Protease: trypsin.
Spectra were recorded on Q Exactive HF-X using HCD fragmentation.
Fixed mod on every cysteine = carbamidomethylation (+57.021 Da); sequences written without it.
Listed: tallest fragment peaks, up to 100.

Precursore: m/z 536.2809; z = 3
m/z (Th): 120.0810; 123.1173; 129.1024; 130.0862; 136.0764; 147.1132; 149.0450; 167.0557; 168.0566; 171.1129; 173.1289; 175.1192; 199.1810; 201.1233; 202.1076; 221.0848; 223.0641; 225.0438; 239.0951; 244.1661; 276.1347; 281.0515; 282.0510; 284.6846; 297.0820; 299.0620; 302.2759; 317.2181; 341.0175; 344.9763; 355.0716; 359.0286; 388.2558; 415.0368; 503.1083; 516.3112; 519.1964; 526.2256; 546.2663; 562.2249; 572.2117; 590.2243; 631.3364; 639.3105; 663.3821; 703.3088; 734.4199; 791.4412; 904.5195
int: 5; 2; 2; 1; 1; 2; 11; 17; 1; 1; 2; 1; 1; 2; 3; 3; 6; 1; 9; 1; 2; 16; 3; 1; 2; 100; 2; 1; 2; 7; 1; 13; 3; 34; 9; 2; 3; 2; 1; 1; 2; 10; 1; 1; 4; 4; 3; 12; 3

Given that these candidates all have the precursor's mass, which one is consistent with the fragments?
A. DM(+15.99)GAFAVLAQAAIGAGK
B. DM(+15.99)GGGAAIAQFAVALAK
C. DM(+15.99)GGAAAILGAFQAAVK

It is C, DM(+15.99)GGAAAILGAFQAAVK. How many b and y ions match? 2 for A, 2 for B and 10 for C.

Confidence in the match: 99%
Fragment assignments: y8 = 791.4412, b7 = 590.2243, imm F = 120.0810, b8 = 703.3088, y6 = 663.3821, y9 = 904.5195, y7 = 734.4199, y4 = 388.2558, b7-CH4SO = 526.2256, y1 = 147.1132, b7-H2O = 572.2117, y5 = 516.3112, y1-H2O = 129.1024, y1-NH3 = 130.0862, y3 = 317.2181, b8-CH4SO = 639.3105, a7 = 562.2249